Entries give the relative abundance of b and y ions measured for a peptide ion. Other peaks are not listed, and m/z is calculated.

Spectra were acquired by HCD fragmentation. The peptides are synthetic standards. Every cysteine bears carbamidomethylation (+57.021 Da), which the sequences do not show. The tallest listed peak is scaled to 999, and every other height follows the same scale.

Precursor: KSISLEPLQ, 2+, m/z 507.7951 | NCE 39
147.076 999 y(1)
216.134 20 b(2)
260.160 130 y(2)
329.218 60 b(3)
357.213 150 y(3)
416.250 50 b(4)
529.334 110 b(5)
658.377 370 b(6)
755.430 60 b(7)
868.514 50 b(8)

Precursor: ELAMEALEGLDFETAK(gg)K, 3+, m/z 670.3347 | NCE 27
147.113 220 y(1)
243.134 509 b(2)
314.171 360 b(3)
389.251 270 y(2)
419.227 120 y(6)++
445.212 140 b(4)
460.288 270 y(3)
476.740 110 y(7)++
561.336 729 y(4)
561.793 130 y(9)++
574.254 90 b(5)
626.314 280 y(10)++
645.291 290 b(6)
682.856 470 y(11)++
690.378 649 y(5)
718.375 639 y(12)++
758.375 120 b(7)
782.896 739 y(13)++
837.446 579 y(6)
848.417 450 y(14)++
883.935 500 y(15)++
887.418 70 b(8)
944.439 150 b(9)
952.473 999 y(7)
1065.557 210 y(8)
1122.579 779 y(9)
1172.550 80 b(11)
1251.622 370 y(10)
1364.706 100 y(11)
1435.743 30 y(12)

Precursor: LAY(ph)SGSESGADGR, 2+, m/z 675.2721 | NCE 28
175.119 20 y(1)
185.128 400 b(2)
232.140 320 y(2)
347.167 120 y(3)
418.204 40 y(4)
428.158 709 b(3)
461.697 10 y(10)++
475.226 250 y(5)
515.190 220 b(4)
562.258 430 y(6)
572.212 60 b(5)
583.211 160 y(11)++
618.730 320 y(12)++
659.244 20 b(6)
691.301 240 y(7)
778.333 250 y(8)
788.286 50 b(7)
835.354 689 y(9)
875.318 30 b(8)
922.386 999 y(10)
1003.377 20 b(10)
1118.404 50 b(11)
1165.416 819 y(11)
1236.453 150 y(12)